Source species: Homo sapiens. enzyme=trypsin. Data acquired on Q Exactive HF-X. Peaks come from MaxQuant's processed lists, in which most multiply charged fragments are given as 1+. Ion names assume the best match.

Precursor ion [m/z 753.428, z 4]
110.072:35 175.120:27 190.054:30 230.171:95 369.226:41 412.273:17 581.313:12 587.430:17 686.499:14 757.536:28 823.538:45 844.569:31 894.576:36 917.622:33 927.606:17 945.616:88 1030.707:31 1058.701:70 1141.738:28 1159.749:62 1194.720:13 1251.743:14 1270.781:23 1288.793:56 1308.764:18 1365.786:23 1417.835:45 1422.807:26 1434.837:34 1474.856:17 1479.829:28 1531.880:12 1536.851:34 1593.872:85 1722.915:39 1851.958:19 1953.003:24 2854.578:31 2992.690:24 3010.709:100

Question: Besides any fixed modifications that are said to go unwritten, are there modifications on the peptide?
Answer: Yes. What should be reported: a TMT 6/10/11-plex tag on the N-terminus, a TMT 6/10/11-plex tag on K1 and a TMT 6/10/11-plex tag on K23.

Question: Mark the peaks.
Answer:
- prec, 3010.709
- intact tag, 230.171
- b5, 945.616
- y17, 1593.872
- b6, 1058.701
- b7, 1159.749
- b8, 1288.793
- b9, 1417.835
- y5, 823.538
- y3, 369.226
- y18, 1722.915
- y6, 894.576
- y16, 1536.851
- a5, 917.622
- a6, 1030.707
- b4, 844.569
- b7-18, 1141.738
- y15, 1479.829
- b3, 757.536
- y1, 175.120
- y14, 1422.807
- y20, 1953.003
- y13, 1365.786
- b8-18, 1270.781
- y19, 1851.958
- y12, 1308.764
- b10, 1474.856
- b1, 587.430
- b5-18, 927.606
- y5^2, 412.273
- y11, 1251.743
- b2, 686.499
- y10, 1194.720
- b11, 1531.880

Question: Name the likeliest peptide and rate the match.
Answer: {"(tmt)-K(tmt)VASTLTEEGGGGGGGGGSVAPK(tmt)PPR": "99%"}

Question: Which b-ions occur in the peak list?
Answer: b1, b2, b3, b4, b5, b6, b7, b8, b9, b10 and b11.

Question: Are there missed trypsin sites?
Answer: The enzyme failed to cut after K1, giving a count of 1.